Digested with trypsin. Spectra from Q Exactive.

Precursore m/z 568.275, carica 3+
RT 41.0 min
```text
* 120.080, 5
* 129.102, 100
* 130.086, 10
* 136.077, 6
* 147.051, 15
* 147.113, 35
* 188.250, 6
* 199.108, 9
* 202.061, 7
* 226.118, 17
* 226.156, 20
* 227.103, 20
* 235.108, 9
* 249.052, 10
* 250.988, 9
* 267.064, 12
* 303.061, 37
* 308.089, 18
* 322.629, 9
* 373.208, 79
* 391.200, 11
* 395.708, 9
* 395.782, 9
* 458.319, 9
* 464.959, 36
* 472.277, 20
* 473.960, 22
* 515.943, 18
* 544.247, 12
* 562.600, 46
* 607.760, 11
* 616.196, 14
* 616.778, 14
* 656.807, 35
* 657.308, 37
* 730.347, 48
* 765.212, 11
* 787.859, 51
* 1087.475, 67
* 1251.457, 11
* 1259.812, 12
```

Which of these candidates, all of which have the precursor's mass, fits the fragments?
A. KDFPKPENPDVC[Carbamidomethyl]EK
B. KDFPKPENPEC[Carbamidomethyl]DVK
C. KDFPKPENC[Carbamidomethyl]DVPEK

Candidate C: KDFPKPENC[Carbamidomethyl]DVPEK.

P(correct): 99%
Ion assignments:
y1 147.113
y3 373.208
y4 472.277
y9 1087.475
y9++ 544.247
y11++ 656.807
y12++ 730.347
y13++ 787.859
b3 391.200
y1-H2O 129.102
y1-NH3 130.086
b2-H2O 226.118
b2-NH3 227.103
b10-NH3++ 607.760
b11-NH3++ 657.308
precursor-NH3+++ 562.600
int(PK) 226.156
immonium F 120.080